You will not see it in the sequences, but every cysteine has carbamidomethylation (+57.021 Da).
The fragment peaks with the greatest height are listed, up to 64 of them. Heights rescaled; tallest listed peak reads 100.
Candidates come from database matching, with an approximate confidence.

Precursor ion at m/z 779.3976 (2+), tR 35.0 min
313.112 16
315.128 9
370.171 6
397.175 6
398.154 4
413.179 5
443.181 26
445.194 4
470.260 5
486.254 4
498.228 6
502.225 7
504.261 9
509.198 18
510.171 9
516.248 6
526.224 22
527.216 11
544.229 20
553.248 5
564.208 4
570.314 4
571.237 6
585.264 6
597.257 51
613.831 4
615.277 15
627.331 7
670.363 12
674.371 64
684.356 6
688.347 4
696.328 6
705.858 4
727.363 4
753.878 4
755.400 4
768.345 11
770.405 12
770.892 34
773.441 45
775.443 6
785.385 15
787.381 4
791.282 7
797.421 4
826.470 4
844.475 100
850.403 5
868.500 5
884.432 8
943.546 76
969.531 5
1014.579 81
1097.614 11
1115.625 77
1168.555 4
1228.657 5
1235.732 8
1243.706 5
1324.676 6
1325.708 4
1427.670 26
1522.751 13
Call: (ac)-ASNQTAVAVGLEDLK [99%]
Elemental formula: C66H112N18O25
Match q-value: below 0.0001
Source protein: Clavaminate synthase-like protein (PDIGIT_LOCUS12517, A0A9W4UNQ8)
Position in protein: 2-16
Order not fixed by the main ion series: A1-N3, G10-L11, E12-K15
Assignments:
313.112 16 none
315.128 9 b3
370.171 6 none
397.175 6 none
398.154 4 none
413.179 5 none
443.181 26 b4
445.194 4 none
470.260 5 none
486.254 4 y4-H2O
498.228 6 none
502.225 7 none
504.261 9 y4
509.198 18 none
510.171 9 none
516.248 6 none
526.224 22 b5-H2O
527.216 11 b5-NH3
544.229 20 b5
553.248 5 none
564.208 4 none
570.314 4 none
571.237 6 none
585.264 6 none
597.257 51 b6-H2O
613.831 4 y12-NH3^2+
615.277 15 b6
627.331 7 none
670.363 12 y13-H2O^2+
674.371 64 y6
684.356 6 none
688.347 4 none
696.328 6 b7-H2O
705.858 4 none
727.363 4 none
753.878 4 none
755.400 4 none
768.345 11 b8-NH3
770.405 12 prec-H2O^2+
770.892 34 prec-NH3^2+
773.441 45 y7
775.443 6 none
785.385 15 b8
787.381 4 none
791.282 7 none
797.421 4 none
826.470 4 y8-H2O
844.475 100 y8
850.403 5 none
868.500 5 none
884.432 8 b9
943.546 76 y9
969.531 5 none
1014.579 81 y10
1097.614 11 y11-H2O
1115.625 77 y11
1168.555 4 none
1228.657 5 none
1235.732 8 none
1243.706 5 y12
1324.676 6 none
1325.708 4 none
1427.670 26 none
1522.751 13 none

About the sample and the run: Sample from Periconia digitata. Sample conditions: strain: Y3 (CNCM I-4278); material: mycelium. Peptides were generated by digestion with trypsin. Acquired on timsTOF Pro.